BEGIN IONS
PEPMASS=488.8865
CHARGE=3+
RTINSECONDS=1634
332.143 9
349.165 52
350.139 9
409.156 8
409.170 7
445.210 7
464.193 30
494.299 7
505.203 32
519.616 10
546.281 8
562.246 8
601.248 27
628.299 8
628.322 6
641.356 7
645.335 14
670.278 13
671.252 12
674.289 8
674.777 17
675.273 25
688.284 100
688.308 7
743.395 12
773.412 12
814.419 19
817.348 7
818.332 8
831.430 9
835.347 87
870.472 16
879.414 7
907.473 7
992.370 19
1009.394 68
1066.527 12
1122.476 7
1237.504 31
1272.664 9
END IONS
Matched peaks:
688.284  y5
835.347  y6
1009.394  y7
349.165  y2
505.203  y7^2
1237.504  y9
464.193  y3
601.248  y4
675.273  y10-17^2 iso1
992.370  y7-17
674.777  y10-17^2
670.278  y5-18
671.252  y5-17
332.143  y2-17
818.332  y6-17
1122.476  y8
409.170  y6-18^2
817.348  y6-18
Sequences that fit:
1. VQDIC[Propionamide]FSHDC[Propionamide]R - 99%
Modifications: propionamide on C5 and propionamide on C10 | Calculated monoisotopic mass: 1463.6286 Da | Intensity explained: 72% | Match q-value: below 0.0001 | Protein: BCAS3 microtubule associated cell migration factor (BCAS3, Q9H6U6) | Location: 408-418 | Measured neutral mass: 1463.638 Da | Order not fixed by the main ion series: V1-Q2, C10-R11

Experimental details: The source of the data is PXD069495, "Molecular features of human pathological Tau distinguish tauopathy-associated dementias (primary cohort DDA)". Organism of origin: Homo sapiens. Sample details: material: cerebral cortex; clinical group: chronic traumatic encephalopathy; extract: sarkosyl-insoluble fraction. Cleavage enzyme: trypsin. Run on timsTOF Pro.